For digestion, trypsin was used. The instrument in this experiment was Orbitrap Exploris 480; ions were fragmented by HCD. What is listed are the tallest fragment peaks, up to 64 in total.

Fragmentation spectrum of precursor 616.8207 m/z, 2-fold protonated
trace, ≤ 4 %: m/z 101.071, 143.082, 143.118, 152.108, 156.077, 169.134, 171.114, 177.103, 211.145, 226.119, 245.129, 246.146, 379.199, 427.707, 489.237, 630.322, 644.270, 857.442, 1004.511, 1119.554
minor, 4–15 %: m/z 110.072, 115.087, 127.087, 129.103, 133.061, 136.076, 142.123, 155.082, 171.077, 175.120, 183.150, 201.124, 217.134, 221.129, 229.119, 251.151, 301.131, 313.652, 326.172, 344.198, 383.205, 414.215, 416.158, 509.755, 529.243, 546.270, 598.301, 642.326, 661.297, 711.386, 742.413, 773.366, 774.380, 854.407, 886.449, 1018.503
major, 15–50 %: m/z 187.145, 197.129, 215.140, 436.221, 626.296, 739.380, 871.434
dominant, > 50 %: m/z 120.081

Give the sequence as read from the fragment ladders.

From precursor m/z 616.8207 and charge 2+, the neutral mass comes to 1231.627 Da.

y series, C-terminal end first, starting from the mass of water plus a proton (19.018):
y1 133.061: +114.043 = N
y2 246.146: +113.085 = L/I
y3 383.205: +137.059 = H
y4 546.270: +163.065 = Y
y5 661.297: +115.027 = D
y6 774.380: +113.083 = L/I
y7 871.434: +97.054 = P
y8 1018.503: +147.069 = F
y9 1119.554: +101.051 = T
Spacing between the final y ion and MH+: 113.08 = L/I

The matching peptide is LTFPLDYHLN; 1231.624 Da is its calculated mass. These steps cannot tell L from I.

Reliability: 99%
Peaks accounted for: 110.072 (imm H), 120.081 (imm F), 133.061 (y1), 136.076 (imm Y), 183.150 (PL-CO internal), 187.145 (a2), 197.129 (b2-H2O), 211.145 (PL internal), 215.140 (b2), 217.134 (FP-CO internal), 229.119 (y2-NH3), 245.129 (FP internal), 246.146 (y2), 251.151 (HL internal), 301.131 (YH internal), 326.172 (PLD internal), 344.198 (b3-H2O), 383.205 (y3), 414.215 (YHL internal), 416.158 (DYH internal), 427.707 (y7-NH3(2+)), 436.221 (y7(2+)), 489.237 (PLDY internal), 509.755 (y8(2+)), 529.243 (y4-NH3), 546.270 (y4), 626.296 (PLDYH internal), 644.270 (y5-NH3), 661.297 (y5), 739.380 (PLDYHL internal), 774.380 (y6), 854.407 (y7-NH3), 871.434 (y7), 1018.503 (y8), 1119.554 (y9)